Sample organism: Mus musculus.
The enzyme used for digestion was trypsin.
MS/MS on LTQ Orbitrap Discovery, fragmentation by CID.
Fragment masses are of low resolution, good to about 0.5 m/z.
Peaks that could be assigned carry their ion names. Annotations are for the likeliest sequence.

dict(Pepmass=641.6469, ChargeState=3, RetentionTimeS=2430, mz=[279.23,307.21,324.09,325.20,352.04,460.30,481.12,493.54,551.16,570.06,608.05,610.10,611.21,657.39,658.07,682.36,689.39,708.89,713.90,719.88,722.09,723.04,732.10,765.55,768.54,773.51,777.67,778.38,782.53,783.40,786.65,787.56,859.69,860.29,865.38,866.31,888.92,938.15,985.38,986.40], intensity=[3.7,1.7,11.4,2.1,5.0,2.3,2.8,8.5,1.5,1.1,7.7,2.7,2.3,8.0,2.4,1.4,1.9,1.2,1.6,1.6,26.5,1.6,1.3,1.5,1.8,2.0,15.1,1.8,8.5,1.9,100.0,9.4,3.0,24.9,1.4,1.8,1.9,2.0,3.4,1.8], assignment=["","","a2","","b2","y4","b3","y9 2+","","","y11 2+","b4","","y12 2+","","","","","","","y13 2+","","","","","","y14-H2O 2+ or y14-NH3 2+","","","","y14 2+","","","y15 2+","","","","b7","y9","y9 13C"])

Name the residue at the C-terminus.
Lysine, written K.

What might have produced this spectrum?
[Carbamidomethyl]-FFEEVNDPAKNDALEK (0.85)

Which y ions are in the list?
y4, y9, y11, y12, y13, y14 and y15.

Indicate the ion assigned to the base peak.
The m/z 786.65 peak is y14 2+, meaning the last 14 residues (EEVNDPAKNDALEK), charge 2+.